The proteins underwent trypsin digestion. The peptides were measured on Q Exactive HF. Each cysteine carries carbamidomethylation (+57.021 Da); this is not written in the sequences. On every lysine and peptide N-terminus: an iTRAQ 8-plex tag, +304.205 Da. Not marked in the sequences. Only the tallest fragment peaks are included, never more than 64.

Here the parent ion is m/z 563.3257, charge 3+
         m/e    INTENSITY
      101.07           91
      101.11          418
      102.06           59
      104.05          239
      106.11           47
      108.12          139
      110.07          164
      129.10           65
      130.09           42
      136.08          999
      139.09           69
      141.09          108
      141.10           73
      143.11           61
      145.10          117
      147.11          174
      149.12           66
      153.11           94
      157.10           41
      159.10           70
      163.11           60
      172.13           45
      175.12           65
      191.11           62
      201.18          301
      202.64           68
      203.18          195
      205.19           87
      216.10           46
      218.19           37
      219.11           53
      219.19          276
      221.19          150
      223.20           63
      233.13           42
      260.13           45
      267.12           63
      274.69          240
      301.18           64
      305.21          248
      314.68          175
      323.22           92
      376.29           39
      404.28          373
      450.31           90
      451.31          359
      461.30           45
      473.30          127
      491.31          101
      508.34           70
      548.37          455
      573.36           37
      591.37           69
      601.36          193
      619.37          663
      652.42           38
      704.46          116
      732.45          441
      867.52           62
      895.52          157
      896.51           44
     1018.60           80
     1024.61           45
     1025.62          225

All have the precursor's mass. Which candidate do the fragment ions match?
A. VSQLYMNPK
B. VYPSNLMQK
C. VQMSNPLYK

A, i.e. VSQLYMNPK. The b and y ion matches total 8 for A, 2 for B and 2 for C.

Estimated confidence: 99%
Peak assignments: 101.07 imm. Q, 104.05 imm. M, 136.08 imm. Y, 216.10 SQ internal, 274.69 y(2)++, 305.21 intact tag, 376.29 a(1), 404.28 b(1), 451.31 y(1), 473.30 b(2)-H2O, 491.31 b(2), 548.37 y(2), 591.37 a(3), 601.36 b(3)-H2O, 619.37 b(3), 704.46 a(4), 732.45 b(4), 867.52 a(5), 895.52 b(5)